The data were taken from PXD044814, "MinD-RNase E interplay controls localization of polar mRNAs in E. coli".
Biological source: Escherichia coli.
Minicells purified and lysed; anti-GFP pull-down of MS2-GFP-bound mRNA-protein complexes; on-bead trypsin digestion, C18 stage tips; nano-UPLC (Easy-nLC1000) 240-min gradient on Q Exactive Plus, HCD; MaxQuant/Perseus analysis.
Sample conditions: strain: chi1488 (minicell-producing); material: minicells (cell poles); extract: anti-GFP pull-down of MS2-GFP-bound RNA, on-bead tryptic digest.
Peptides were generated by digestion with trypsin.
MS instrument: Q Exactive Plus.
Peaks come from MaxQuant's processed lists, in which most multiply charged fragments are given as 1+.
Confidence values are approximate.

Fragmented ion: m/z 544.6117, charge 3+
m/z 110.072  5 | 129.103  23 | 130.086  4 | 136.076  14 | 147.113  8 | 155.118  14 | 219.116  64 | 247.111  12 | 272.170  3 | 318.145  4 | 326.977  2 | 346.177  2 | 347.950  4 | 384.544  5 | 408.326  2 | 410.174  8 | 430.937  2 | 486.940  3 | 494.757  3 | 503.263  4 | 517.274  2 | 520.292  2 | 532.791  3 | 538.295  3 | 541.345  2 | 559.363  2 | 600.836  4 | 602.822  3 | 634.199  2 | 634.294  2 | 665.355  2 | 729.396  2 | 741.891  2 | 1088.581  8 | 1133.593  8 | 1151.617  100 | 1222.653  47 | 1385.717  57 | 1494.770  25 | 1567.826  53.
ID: M(+15.99)VYAPTQEHGKQVK
Match confidence: 90%
Theoretical neutral mass: 1630.8137 Da
Precursor error: -0.3 ppm
Bond coverage: 4 of 13
Fragment matches: {"Imm-H": 110.072, "y1-H2O": 129.103, "y1-NH3": 130.086, "Imm-Y": 136.076, "y1": 147.113, "a2": 219.116, "b2": 247.111, "b3-CH4SO": 346.177, "b3": 410.174, "y11-H2O++": 602.822, "y10": 1151.617, "y11": 1222.653, "y12": 1385.717}